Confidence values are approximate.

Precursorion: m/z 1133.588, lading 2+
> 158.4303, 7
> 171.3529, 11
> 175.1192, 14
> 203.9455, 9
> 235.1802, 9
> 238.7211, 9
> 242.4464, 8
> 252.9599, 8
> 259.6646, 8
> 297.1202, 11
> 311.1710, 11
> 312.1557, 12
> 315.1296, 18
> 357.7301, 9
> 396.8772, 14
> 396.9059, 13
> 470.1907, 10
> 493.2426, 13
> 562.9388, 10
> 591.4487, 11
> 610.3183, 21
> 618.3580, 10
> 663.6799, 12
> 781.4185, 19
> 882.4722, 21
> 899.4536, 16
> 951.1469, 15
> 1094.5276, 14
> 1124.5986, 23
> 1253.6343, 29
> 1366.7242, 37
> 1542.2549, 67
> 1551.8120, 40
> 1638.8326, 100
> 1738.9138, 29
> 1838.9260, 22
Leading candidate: EANLTVSGQLELETYATALSR, very strong
Mods: none
Molecular formula: C97H160N26O36
Theoretical neutral mass: 2265.1489 Da
Share of listed intensity explained: 53%
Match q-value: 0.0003
Source protein: Asparagine--tRNA ligase (asnS, A0AAE6M6Y3)
Location: 212-232
Precursor neutral mass: 2265.161 Da
Stretches of unproven order: E1-N3, T5-V6, G8-Q9, L12-E13, A16-S20
Interpreted peaks:
> 158.4303, 7 unassigned
> 171.3529, 11 unassigned
> 175.1192, 14 y1
> 203.9455, 9 unassigned
> 235.1802, 9 unassigned
> 238.7211, 9 unassigned
> 242.4464, 8 unassigned
> 252.9599, 8 unassigned
> 259.6646, 8 unassigned
> 297.1202, 11 b3-H2O
> 311.1710, 11 unassigned
> 312.1557, 12 unassigned
> 315.1296, 18 b3
> 357.7301, 9 unassigned
> 396.8772, 14 unassigned
> 396.9059, 13 unassigned
> 470.1907, 10 unassigned
> 493.2426, 13 unassigned
> 562.9388, 10 unassigned
> 591.4487, 11 unassigned
> 610.3183, 21 b6-H2O
> 618.3580, 10 y6
> 663.6799, 12 unassigned
> 781.4185, 19 y7
> 882.4722, 21 y8
> 899.4536, 16 unassigned
> 951.1469, 15 unassigned
> 1094.5276, 14 unassigned
> 1124.5986, 23 y10
> 1253.6343, 29 y11
> 1366.7242, 37 y12
> 1542.2549, 67 unassigned
> 1551.8120, 40 y14
> 1638.8326, 100 y15
> 1738.9138, 29 unassigned
> 1838.9260, 22 y17

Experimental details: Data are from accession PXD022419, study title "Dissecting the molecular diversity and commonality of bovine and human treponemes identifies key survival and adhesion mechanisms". Sample conditions: organism: Treponema phagedenis; material: cell pellet. Protein digestion was performed with trypsin. For these measurements the instrument was Q Exactive.